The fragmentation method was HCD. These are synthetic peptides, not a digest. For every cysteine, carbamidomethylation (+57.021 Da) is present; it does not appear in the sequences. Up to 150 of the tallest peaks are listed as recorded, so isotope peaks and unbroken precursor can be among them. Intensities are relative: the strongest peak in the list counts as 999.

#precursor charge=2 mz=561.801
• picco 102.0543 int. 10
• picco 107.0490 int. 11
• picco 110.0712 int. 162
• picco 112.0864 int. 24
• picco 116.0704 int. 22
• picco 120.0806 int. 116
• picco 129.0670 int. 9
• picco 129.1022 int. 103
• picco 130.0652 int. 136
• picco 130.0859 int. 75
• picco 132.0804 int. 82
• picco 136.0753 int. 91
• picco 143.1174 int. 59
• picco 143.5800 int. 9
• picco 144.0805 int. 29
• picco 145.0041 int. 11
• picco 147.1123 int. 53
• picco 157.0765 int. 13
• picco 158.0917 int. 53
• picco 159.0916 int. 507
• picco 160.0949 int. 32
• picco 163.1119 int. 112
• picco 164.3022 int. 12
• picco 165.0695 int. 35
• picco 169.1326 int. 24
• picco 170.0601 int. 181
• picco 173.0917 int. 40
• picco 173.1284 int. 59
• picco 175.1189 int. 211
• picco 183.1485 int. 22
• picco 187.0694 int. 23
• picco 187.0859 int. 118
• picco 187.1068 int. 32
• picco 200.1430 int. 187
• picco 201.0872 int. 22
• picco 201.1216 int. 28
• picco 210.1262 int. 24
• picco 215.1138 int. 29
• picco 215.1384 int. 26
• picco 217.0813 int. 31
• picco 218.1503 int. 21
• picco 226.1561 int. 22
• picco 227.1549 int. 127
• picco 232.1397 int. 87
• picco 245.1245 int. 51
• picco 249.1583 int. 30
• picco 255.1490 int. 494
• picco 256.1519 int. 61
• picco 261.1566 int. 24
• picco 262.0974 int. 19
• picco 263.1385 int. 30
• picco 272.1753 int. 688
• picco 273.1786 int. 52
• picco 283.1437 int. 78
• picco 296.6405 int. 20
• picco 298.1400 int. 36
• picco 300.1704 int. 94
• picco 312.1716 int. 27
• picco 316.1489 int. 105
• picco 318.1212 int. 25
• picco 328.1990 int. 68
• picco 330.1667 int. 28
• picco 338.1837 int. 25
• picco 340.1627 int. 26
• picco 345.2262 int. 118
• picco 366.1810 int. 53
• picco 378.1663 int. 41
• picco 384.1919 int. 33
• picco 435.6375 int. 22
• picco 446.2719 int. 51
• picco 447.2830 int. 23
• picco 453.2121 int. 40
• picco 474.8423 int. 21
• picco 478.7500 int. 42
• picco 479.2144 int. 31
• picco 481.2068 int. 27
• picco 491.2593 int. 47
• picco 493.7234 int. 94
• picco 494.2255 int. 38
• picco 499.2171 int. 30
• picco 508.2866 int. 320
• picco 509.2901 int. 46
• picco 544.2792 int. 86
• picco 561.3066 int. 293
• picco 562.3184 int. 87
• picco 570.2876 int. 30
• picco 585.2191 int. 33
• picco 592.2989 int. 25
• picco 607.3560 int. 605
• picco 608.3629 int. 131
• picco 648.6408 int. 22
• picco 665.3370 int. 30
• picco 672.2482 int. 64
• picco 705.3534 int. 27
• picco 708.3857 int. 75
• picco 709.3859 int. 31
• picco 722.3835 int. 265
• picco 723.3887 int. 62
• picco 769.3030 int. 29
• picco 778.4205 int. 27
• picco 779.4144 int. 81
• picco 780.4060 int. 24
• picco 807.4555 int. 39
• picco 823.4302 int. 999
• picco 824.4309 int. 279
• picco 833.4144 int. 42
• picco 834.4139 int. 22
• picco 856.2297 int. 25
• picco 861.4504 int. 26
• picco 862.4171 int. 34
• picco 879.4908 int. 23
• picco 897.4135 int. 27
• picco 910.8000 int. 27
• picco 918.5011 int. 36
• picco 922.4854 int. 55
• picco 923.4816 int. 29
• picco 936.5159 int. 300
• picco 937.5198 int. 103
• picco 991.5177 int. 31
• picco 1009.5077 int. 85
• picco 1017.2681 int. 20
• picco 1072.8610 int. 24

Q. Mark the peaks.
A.
  175.1189 y1
  232.1397 y2
  345.2262 y3
  508.2866 y4
  607.3560 y5
  722.3835 y6
  823.4302 y7
  936.5159 y8
  300.1704 b2
  158.0917 y1-NH3
  215.1138 y2-NH3
  328.1990 y3-NH3
  491.2593 y4-NH3
  705.3534 y6-NH3
  918.5011 y8-H2O
  272.1753 a2
  215.1384 int. LT
  217.0813 int. TD
  263.1385 int. VY
  298.1400 int. TDV-H2O
  316.1489 int. TDV
  330.1667 int. LTD
  378.1663 int. DVY
  479.2144 int. TDVY
  112.0864 imm. R-NH3
  136.0753 imm. Y
  159.0916 imm. W
  160.0949 imm. W isotope
  273.1786 a2 isotope
  509.2901 y4 isotope
  608.3629 y5 isotope
  723.3887 y6 isotope
  824.4309 y7 isotope
  937.5198 y8 isotope

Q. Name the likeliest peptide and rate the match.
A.
* WLTDVYLGR, 99%

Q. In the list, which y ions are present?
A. y1, y2, y3, y4, y5, y6, y7 and y8.

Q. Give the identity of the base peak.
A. Peak m/z 823.4302 -> y7: the last 7 residues (TDVYLGR), charge 1+.